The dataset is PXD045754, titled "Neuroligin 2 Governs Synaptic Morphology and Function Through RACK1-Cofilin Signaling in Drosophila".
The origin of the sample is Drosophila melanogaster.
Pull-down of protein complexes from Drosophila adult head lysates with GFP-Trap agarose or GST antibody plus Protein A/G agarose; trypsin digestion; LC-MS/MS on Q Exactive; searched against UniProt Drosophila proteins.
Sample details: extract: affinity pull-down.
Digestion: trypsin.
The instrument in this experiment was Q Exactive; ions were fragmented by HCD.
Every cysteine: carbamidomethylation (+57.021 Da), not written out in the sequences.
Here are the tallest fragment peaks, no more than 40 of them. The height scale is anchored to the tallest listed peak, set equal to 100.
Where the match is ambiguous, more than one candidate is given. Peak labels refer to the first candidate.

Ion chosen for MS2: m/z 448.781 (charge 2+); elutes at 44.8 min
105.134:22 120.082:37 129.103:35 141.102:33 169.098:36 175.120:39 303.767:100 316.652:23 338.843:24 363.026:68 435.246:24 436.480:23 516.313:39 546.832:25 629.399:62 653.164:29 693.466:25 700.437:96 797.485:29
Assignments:
175.120 y1 +R
516.313 y4 +EIV
629.399 y5 +L
700.437 y6 +A
797.485 y7 +P
First choice: VPALEIVR
Chance of being right: 99%
Modifications: none | Chemical formula: C41H73N11O11 | Calculated mass: 895.5491 Da | Explained intensity: 35% | Backbone bonds with an ion: 5 of 7 | Order taken from the database: E5-V7